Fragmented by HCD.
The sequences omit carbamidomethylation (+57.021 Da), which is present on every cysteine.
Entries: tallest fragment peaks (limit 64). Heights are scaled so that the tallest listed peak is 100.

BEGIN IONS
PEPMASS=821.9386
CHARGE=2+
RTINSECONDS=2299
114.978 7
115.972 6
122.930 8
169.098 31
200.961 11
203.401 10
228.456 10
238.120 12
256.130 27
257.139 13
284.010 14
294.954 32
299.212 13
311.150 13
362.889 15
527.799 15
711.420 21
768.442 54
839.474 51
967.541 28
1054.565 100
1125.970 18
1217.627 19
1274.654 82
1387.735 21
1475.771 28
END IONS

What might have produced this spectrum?
PASLGYSGAAGPRPITQ [0.99]

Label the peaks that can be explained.
b2: 169.098
b3-H2O: 238.120
b3: 256.130
y6: 711.420
y7: 768.442
y8: 839.474
y10: 967.541
y11: 1054.565
y12: 1217.627
y13: 1274.654
y14: 1387.735

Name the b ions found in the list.
b2 and b3.

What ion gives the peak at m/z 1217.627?
What appears at m/z 1217.627 is y12, namely the last 12 residues (YSGAAGPRPITQ), charge 1+.